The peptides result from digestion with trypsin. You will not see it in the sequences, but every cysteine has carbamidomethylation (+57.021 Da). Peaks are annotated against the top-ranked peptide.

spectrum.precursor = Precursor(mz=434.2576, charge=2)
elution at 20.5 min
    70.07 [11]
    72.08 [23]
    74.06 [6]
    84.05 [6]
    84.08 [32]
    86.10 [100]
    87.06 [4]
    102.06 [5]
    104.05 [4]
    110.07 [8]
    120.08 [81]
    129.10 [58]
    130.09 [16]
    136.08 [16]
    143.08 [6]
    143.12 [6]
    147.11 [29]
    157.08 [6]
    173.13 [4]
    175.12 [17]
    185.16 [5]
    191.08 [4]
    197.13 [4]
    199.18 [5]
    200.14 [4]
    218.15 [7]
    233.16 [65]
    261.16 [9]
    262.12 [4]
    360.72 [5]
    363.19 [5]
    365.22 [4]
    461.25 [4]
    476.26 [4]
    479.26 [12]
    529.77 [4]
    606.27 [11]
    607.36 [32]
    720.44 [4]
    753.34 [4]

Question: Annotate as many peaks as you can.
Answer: 84.08 is imm K-NH3; 86.10 is imm L/I; 87.06 is imm N; 120.08 is imm F; 129.10 is y1-H2O; 130.09 is y1-NH3; 147.11 is y1; 200.14 is y2-H2O; 218.15 is y2; 233.16 is a2; 261.16 is b2; 262.12 is int. NF; 360.72 is y6(2+); 365.22 is y3; 461.25 is y4-H2O; 479.26 is y4; 607.36 is y5; 720.44 is y6

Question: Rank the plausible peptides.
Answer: FIKNFAK
How sure: near certain, 99%
Runners-up: n/a

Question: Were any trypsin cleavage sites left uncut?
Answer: The number of missed sites is 1: after K3.

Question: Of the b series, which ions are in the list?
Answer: b2.

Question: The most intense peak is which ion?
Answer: The ion observed at m/z 86.10 is imm L/I. It represents the immonium ion of leucine or isoleucine.